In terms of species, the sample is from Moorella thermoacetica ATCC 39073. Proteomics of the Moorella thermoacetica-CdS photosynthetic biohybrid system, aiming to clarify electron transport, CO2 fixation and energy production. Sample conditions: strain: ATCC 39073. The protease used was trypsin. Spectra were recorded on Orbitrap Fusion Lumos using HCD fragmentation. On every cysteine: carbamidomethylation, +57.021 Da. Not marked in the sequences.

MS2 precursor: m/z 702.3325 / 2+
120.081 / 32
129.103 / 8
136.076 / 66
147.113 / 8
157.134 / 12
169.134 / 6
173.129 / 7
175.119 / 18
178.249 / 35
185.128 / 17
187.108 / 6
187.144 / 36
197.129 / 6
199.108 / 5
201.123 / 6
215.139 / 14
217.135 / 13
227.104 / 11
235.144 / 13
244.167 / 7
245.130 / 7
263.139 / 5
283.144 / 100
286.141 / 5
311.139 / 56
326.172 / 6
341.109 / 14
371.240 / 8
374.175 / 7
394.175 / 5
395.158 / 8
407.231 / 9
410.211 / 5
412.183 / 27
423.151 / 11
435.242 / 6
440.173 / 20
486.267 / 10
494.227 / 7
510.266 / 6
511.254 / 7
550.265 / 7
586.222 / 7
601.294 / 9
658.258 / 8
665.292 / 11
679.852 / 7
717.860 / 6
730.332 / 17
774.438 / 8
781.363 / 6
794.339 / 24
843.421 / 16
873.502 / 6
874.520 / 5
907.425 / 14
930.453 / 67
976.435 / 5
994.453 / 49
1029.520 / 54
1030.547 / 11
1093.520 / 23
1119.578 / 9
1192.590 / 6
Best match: FYVSLEDDLM[Oxidation]R (99%)
Modifications: oxidation on M10
Elemental formula: C62H94N14O21S
Calculated mass: 1402.6439 Da
Error: +4.7 ppm
Cleavages seen: 8 of 10
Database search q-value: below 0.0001
Measured neutral mass: 1402.650 Da
Order not shown by the fragments: F1-Y2, L9-M10
Annotated peaks: immonium F at 120.081, immonium Y at 136.076, int(SL-CO) at 173.129, y1 at 175.119, int(VS) at 187.108, int(SL) at 201.123, int(YV-CO) at 235.144, int(YV) at 263.139, a2 at 283.144, b2 at 311.139, y3-CH4SO at 371.240, b3 at 410.211, y3 at 435.242, y4-CH4SO at 486.267, y4 at 550.265, y5-CH4SO at 601.294, y5 at 665.292, y6 at 794.339, y7-CH4SO at 843.421, y7 at 907.425, y8-CH4SO at 930.453, y8-H2O at 976.435, y8 at 994.453, y9-CH4SO at 1029.520, y9 at 1093.520, y10-CH4SO at 1192.590